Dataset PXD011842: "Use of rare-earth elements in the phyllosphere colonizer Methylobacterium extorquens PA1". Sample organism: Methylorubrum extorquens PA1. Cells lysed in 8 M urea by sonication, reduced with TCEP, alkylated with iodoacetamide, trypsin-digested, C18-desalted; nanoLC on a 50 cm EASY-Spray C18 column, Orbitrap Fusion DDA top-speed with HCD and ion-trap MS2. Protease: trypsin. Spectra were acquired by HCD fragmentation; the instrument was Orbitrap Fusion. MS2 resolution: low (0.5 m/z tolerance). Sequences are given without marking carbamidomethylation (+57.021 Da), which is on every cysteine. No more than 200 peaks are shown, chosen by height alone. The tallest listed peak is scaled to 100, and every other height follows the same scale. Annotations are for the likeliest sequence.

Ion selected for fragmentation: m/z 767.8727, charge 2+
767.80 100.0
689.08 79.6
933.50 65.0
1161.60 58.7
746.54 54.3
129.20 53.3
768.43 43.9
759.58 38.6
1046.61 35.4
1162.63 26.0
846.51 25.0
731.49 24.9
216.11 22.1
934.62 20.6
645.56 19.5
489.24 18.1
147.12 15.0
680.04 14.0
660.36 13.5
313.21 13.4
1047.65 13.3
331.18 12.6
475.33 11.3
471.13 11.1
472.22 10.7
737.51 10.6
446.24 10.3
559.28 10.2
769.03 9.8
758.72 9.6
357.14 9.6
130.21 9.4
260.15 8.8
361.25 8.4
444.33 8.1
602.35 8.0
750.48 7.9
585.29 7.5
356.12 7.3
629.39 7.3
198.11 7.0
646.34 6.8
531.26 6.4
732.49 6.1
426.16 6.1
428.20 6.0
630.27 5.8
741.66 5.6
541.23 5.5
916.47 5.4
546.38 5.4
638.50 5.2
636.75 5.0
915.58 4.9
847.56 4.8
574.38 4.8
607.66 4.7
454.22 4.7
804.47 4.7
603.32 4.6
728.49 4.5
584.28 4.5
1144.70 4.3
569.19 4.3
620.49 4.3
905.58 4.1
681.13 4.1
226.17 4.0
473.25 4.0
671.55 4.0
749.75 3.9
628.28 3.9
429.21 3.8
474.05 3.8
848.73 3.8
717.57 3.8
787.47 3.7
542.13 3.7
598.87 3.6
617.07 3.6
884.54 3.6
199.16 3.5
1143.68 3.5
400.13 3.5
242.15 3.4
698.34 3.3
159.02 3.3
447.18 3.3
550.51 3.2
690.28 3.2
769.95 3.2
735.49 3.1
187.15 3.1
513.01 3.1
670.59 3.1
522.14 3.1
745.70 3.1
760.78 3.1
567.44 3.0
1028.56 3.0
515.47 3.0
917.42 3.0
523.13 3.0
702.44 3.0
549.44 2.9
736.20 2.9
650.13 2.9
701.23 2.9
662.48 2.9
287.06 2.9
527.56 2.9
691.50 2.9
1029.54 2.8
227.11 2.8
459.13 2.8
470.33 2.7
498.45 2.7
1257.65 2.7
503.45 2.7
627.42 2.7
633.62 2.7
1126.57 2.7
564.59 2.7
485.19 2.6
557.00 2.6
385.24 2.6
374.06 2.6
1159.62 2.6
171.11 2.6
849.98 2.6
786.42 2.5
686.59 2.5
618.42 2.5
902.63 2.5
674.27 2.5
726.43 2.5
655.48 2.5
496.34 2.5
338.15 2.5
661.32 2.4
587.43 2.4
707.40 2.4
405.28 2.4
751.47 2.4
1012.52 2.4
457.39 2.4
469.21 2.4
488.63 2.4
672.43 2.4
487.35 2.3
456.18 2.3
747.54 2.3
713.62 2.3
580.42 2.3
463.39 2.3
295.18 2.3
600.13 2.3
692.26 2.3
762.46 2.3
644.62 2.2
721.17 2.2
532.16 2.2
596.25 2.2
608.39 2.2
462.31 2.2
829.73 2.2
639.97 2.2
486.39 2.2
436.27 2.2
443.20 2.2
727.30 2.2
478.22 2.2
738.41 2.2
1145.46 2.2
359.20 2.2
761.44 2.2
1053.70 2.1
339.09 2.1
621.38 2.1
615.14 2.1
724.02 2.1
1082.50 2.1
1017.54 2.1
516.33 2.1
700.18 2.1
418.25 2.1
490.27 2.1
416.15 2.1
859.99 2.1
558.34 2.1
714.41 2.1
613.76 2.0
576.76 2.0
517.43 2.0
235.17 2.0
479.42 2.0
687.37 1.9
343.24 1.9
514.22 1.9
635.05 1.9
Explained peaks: y1-H2O at 129.20; y1 at 147.12; b1 at 159.02; y2 at 260.15; b3-H2O at 356.12; b3-NH3 at 357.14; y3 at 361.25; b4-H2O at 471.13; y4 at 475.33; b4 at 489.24; b4 13C at 490.27; y5 at 546.38; b5-H2O at 584.28; b5-NH3 at 585.29; b5 at 602.35; y12²⁺ at 645.56; y6 at 660.36; y13-H2O²⁺ at 680.04; y13²⁺ at 689.08; y7 at 731.49; y7 13C at 732.49; parent-H2O²⁺ at 758.72; b7 at 804.47; y8 at 846.51; y8 13C at 847.56; y9 at 933.50; y9 13C at 934.62; y10-H2O at 1028.56; y10 at 1046.61; y10 13C at 1047.65; y11 at 1161.60; y11 13C at 1162.63
Match: (+43.01)-DSKDLSDANANTLK, probability 85%
Modifications: carbamylation on the N-terminus
Theoretical neutral mass: 1533.7271 Da
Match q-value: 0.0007
Taxon: Methylorubrum extorquens
Stretches of unproven order: none